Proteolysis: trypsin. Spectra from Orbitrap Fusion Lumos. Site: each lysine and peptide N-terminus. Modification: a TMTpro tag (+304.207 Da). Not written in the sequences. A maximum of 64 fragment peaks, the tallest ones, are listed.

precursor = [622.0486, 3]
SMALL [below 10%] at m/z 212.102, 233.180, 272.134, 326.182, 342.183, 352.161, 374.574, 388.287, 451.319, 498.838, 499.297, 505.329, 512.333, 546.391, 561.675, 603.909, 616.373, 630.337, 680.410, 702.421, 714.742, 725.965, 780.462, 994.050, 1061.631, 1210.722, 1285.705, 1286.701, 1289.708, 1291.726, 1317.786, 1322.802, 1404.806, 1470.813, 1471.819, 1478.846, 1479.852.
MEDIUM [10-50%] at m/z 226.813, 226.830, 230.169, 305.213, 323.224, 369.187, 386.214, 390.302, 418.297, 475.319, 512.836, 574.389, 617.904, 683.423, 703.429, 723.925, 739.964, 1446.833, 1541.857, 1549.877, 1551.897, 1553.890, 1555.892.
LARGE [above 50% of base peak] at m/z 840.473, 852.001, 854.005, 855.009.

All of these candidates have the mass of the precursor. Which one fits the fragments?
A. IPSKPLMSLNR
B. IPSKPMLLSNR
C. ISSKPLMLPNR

C, i.e. ISSKPLMLPNR. Per candidate, the matched b and y ions number 3 for A, 3 for B and 13 for C.

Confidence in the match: 99%
Annotated peaks: 386.214 y3, 499.297 y4, 630.337 y5, 840.473 y7, 680.410 y9++, 1446.833 y10, 723.925 y10++, 418.297 b1, 505.329 b2, 512.836 b4++, 617.904 b6++, 683.423 b7++, 739.964 b8++, 272.134 y2-NH3, 369.187 y3-NH3, 390.302 a1, 616.373 precursor-NH3+++, 342.183 PLM internal, 305.213 intact tag